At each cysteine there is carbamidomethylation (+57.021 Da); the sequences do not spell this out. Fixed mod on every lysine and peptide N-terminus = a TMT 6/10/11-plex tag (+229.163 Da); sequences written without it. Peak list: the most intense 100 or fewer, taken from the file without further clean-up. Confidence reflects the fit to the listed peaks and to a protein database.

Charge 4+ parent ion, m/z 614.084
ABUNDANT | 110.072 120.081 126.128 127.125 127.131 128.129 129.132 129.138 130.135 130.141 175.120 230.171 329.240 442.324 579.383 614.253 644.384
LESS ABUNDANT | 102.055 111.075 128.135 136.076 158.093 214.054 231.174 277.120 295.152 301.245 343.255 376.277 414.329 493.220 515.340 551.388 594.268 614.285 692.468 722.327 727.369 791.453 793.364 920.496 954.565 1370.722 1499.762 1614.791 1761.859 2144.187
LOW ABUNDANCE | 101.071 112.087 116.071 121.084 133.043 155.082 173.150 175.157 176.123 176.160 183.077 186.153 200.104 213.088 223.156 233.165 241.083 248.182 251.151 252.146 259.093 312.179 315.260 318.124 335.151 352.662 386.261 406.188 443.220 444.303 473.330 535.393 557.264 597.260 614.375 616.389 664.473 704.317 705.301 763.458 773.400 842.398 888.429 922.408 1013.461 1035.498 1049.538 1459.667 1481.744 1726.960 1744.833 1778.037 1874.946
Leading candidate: VIHLFDEKGNDLGNMHR [0.99]
PTMs: only the fixed ones
Chemical formula: C102[13C]8H175N29[15N]2O30S
Matched intensity: 73%
Backbone bonds with an ion: 14 of 16
Source protein: Translation initiation factor IF-3, mitochondrial (MTIF3, Q9H2K0)
Location: 86-102
Measured neutral mass: 2452.307 Da
Order taken from the database: G9-N10, L12-G13
Identified fragments: [(102.055, "imm(E)"), (110.072, "imm(H)"), (111.075, "imm(H) isotope"), (112.087, "imm(R-17)"), (120.081, "imm(F)"), (121.084, "imm(F) isotope"), (126.128, "tag reporter"), (127.125, "tag reporter"), (127.131, "tag reporter"), (128.129, "tag reporter"), (128.135, "tag reporter"), (129.132, "tag reporter"), (129.138, "tag reporter"), (130.135, "tag reporter"), (130.141, "tag reporter"), (158.093, "y1-17"), (175.120, "y1"), (176.123, "y1 isotope"), (223.156, "int IH-28"), (230.171, "intact tag"), (231.174, "intact tag isotope"), (251.151, "int IH"), (295.152, "y2-17"), (301.245, "a1"), (312.179, "y2"), (329.240, "b1"), (414.329, "a2"), (442.324, "b2"), (443.220, "y3"), (551.388, "a3"), (557.264, "y4"), (579.383, "b3"), (597.260, "y5-17"), (664.473, "a4"), (692.468, "b4"), (727.369, "y6"), (842.398, "y7"), (954.565, "b6"), (1013.461, "y9"), (1370.722, "y10"), (1481.744, "y11-18"), (1499.762, "y11"), (1614.791, "y12"), (1726.960, "b11"), (1744.833, "y13-17"), (1761.859, "y13"), (1874.946, "y14")]

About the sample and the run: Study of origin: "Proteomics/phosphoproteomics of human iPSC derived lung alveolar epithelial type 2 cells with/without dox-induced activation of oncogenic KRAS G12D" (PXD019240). The sample originates from Homo sapiens. Conditions of this sample: strain: iPSC line with NKX2-1 GFP and SFTPC tdTomato reporters; material: iPSC-derived alveolar epithelial type 2 cells; genotype: doxycycline-inducible KRAS G12D in AAVS1; extract: whole proteome; tmt mix: doxycycline vs vehicle. Digestion of the proteins employed trypsin. Tandem mass spectra were obtained on Q Exactive HF-X. The software merged each recognised isotope cluster into one peak at charge 1.